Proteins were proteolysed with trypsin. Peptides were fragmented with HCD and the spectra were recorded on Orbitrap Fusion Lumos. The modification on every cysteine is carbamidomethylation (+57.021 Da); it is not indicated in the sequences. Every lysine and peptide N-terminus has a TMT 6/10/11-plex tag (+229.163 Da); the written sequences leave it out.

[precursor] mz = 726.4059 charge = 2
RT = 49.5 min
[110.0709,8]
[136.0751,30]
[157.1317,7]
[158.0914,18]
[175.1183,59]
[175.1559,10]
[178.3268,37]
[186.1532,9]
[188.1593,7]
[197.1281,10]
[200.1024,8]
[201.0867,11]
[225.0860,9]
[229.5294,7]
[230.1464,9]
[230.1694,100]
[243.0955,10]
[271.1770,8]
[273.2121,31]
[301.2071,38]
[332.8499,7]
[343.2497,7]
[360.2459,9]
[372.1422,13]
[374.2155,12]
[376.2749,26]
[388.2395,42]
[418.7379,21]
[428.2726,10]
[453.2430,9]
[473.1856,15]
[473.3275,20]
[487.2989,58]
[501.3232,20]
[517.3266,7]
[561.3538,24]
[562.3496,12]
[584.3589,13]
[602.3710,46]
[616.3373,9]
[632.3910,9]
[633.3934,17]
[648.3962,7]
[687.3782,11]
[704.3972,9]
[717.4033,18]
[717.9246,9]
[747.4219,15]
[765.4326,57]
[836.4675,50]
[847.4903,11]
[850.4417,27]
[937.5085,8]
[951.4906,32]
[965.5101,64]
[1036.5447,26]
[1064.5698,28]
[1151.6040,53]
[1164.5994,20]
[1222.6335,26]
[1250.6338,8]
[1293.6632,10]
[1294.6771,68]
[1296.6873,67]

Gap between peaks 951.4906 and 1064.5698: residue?
The interval measures 113.0792 and matches leucine or isoleucine (L/I), residue mass 113.0841.

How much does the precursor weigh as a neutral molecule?
The value is 1450.797 Da, the product of (m/z − 1.00728) and 2.

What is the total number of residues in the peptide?
11 amino acid residues.

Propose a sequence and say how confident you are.
ASLTYAEAQLR [99%]

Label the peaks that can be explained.
136.0751 = Imm-Y, 158.0914 = y1-NH3, 175.1183 = y1, 200.1024 = internal AQ, 201.0867 = internal AE, 230.1694 = tag ion, 271.1770 = y2-NH3, 273.2121 = a1, 301.2071 = b1, 360.2459 = a2, 388.2395 = b2, 473.3275 = a3, 487.2989 = y4, 501.3232 = b3, 584.3589 = b4-H2O, 602.3710 = b4, 616.3373 = y5, 687.3782 = y6, 717.4033 = precursor-H2O²⁺, 747.4219 = b5-H2O, 765.4326 = b5, 836.4675 = b6, 850.4417 = y7, 951.4906 = y8, 965.5101 = b7, 1036.5447 = b8, 1064.5698 = y9, 1151.6040 = y10, 1164.5994 = b9

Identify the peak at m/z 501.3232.
It is b3 at m/z 501.3232: the first 3 residues (ASL), charge 1+.

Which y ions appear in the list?
y1, y4, y5, y6, y7, y8, y9 and y10.

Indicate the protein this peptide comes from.
Exosome complex exonuclease RRP44 (DIS3, Q9Y2L1), residues 586 to 596.

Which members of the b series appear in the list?
b1, b2, b3, b4, b5, b6, b7, b8 and b9.